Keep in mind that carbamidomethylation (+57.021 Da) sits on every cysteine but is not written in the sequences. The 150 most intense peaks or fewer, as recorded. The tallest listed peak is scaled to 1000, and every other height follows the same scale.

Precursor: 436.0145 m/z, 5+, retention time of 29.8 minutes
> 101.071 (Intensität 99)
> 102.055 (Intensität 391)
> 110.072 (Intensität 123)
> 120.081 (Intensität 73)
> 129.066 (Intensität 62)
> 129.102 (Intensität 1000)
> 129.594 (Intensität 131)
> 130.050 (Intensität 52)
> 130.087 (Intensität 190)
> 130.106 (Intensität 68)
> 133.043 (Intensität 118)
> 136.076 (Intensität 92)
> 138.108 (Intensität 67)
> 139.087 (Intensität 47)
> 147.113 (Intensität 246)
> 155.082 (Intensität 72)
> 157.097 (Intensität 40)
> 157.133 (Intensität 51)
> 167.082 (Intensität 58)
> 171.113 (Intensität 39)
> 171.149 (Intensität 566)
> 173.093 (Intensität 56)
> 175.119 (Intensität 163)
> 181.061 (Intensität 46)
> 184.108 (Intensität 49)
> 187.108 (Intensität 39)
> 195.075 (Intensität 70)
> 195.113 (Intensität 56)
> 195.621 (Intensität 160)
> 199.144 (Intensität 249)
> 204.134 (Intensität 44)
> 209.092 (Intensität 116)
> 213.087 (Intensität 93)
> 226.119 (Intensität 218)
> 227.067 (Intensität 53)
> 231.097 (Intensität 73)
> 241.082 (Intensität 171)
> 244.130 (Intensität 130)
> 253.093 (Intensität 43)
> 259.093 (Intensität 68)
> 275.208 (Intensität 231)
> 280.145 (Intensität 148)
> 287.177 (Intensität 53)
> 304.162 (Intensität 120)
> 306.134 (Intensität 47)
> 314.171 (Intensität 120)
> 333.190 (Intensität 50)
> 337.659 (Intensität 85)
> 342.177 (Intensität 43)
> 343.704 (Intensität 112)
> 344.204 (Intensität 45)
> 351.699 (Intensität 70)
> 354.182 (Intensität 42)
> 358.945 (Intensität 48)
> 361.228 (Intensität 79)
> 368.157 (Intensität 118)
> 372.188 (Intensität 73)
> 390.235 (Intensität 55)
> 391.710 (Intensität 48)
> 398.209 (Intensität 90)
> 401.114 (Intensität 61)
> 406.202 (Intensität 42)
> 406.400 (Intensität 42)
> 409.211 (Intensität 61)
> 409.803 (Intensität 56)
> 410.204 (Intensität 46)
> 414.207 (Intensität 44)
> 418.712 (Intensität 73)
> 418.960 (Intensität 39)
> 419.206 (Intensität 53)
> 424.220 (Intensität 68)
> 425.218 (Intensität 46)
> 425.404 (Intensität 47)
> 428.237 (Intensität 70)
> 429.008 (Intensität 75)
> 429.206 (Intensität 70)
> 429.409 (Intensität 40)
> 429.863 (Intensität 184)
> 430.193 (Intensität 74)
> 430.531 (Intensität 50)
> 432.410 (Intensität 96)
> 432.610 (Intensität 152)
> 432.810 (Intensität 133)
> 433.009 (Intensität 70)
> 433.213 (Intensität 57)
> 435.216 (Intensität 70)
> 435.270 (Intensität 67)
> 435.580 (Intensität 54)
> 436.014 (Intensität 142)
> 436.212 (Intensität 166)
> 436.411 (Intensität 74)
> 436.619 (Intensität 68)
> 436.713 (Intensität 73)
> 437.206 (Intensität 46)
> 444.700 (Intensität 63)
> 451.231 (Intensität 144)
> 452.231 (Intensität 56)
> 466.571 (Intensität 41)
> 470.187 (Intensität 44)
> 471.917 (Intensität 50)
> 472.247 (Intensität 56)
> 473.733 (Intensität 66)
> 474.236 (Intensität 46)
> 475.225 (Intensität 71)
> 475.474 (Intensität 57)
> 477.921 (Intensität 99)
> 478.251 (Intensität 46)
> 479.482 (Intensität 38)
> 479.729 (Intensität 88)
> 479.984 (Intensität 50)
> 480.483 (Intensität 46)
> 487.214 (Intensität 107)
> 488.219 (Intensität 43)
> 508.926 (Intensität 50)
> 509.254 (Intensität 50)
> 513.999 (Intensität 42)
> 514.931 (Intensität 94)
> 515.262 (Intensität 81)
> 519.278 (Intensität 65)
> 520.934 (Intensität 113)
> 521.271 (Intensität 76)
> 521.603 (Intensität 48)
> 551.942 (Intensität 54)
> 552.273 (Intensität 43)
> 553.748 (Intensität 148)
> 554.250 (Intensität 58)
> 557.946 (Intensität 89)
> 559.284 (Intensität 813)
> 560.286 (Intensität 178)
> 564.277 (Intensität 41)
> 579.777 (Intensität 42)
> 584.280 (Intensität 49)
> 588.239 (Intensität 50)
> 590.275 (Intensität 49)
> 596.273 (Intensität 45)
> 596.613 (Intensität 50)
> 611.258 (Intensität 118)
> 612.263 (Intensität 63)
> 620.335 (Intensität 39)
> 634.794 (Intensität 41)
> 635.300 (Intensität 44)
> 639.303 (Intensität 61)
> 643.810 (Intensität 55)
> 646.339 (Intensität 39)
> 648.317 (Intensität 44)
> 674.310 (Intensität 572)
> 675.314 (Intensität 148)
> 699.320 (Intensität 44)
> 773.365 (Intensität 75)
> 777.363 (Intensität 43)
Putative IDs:
* DKQDEEQRLKEEEEDKK - 0.99
Elemental formula: C88H146N26O38; Precursor error: +3.2 ppm; Explained intensity: 34%; Protein: Calreticulin (CALR, P27797); Taxon: Homo sapiens; Measured neutral mass: 2175.036 Da
Peak annotations:
- imm. Q, 101.071
- imm. E, 102.055
- y1-H2O, 129.102
- y2-NH3^2, 129.594
- y1-NH3, 130.087
- y2^2, 138.108
- y1, 147.113
- y3-NH3^2, 187.108
- y3^2, 195.621
- b2-H2O, 226.119
- b2, 244.130
- y2, 275.208
- b3, 372.188
- y3, 390.235
- int. EQR, 414.207
- b10^3, 424.220
- precursor-H2O^5, 432.410
- precursor-NH3^5, 432.610
- precursor-NH3^5 M+1, 432.810
- precursor-NH3^5 M+2, 433.009
- precursor-NH3^5 M+3, 433.213
- precursor^5, 436.014
- precursor^5 M+1, 436.212
- precursor^5 M+2, 436.411
- y7-H2O^2, 444.700
- b4-NH3, 470.187
- y11^3, 477.921
- y11^3 M+1, 478.251
- b4, 487.214
- b4 M+1, 488.219
- y4, 519.278
- y12^3, 520.934
- y12^3 M+1, 521.271
- y12^3 M+2, 521.603
- b14^3, 596.273
- b14^3 M+1, 596.613
- y5, 648.317
- y6, 777.363

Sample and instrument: Organism: Homo sapiens. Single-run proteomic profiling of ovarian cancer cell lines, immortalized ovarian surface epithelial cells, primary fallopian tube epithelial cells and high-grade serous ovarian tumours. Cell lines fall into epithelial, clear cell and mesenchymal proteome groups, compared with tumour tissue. Enzymatic digestion was performed using trypsin. Fragmentation method: HCD.